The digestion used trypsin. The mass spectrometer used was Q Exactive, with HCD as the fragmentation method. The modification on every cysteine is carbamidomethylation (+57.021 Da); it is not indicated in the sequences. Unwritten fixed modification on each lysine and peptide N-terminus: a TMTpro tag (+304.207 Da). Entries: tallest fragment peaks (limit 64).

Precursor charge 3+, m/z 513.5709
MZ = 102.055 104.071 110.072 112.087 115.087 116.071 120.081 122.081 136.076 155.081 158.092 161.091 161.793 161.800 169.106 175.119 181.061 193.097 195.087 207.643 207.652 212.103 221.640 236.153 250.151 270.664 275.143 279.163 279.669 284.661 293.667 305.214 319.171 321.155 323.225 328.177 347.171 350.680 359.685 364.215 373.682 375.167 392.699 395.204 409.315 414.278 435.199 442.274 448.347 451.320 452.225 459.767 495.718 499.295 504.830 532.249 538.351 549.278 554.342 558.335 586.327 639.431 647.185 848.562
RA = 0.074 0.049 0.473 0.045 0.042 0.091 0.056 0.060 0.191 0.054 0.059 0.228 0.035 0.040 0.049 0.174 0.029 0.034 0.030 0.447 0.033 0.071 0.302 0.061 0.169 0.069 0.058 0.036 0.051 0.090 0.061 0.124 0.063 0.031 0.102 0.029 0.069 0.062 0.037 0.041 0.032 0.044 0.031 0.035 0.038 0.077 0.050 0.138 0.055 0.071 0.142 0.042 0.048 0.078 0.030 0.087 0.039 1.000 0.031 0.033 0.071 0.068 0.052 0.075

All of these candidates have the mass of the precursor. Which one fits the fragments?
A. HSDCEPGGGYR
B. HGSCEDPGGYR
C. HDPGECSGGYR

Choice B (HGSCEDPGGYR). b and y ion matches: 5 for A, 13 for B and 5 for C.

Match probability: 0.99
Peaks accounted for: 175.119: y1 | 395.204: y3 | 452.225: y4 | 549.278: y5 | 275.143: y5^2+ | 442.274: b1 | 221.640: b1^2+ | 499.295: b2 | 250.151: b2^2+ | 586.327: b3 | 293.667: b3^2+ | 373.682: b4^2+ | 495.718: b6^2+ | 158.092: y1-17 | 321.155: y2-17 | 435.199: y4-17 | 532.249: y5-17 | 284.661: b3-18^2+ | 414.278: a1 | 558.335: a3 | 155.081: int. PG | 212.103: int. PGG | 375.167: int. PGGY | 102.055: Imm-E | 110.072: Imm-H | 112.087: Imm-R-17 | 136.076: Imm-Y | 305.214: intact tag